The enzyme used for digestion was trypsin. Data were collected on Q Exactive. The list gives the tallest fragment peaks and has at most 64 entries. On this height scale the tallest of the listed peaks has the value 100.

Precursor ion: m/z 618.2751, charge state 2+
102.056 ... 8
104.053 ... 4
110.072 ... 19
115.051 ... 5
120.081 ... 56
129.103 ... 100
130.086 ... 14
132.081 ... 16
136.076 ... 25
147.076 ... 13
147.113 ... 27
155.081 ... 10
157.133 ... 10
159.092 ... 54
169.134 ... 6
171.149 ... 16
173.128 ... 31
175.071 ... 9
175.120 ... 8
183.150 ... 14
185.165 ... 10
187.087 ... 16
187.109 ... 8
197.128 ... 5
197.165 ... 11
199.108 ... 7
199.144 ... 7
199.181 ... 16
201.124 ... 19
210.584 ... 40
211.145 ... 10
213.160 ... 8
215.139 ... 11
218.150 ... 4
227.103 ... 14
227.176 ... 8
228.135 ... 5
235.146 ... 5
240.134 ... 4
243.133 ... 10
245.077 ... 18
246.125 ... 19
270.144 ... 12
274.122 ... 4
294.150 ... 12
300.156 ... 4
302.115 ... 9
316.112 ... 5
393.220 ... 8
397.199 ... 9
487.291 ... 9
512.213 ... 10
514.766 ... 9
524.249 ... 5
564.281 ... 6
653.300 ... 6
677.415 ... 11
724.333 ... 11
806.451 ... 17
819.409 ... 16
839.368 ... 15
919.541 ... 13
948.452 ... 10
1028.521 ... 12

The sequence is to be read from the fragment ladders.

Precursor m/z = 618.2751, charge = 2+, neutral mass = 1234.536 Da.

Beginning at water plus a proton (19.018), read the y ions from the C-terminus:
y1 147.113: +128.095 = K
y2 294.150: +147.037 = M(+15.99)
y3 393.220: +99.070 = V
y4 524.249: +131.029 = M
y5 653.300: +129.051 = E
y6 724.333: +71.033 = A
y7 839.368: +115.035 = D
Beyond the last y ion, up to the whole peptide (MH+): 396.17 = a stretch of undetermined residues

These steps get as far as [gap 396.17]DAEMVM(ox)K, leaving the gaps open.

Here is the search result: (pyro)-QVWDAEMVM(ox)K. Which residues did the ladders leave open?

396.17 = (pyro)-QVW (calculated 396.180)
Its calculated mass is 1234.536 Da, and the precursor gives 1234.536.

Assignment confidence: 0.99
Annotation: {"imm E": 102.06, "imm M": 104.05, "y1-18": 129.10, "y1-17": 130.09, "y1": 147.11, "imm W": 159.09, "y2": 294.15, "y3": 393.22, "b4": 512.21, "y4": 524.25, "y5": 653.30, "y6": 724.33, "y7": 839.37}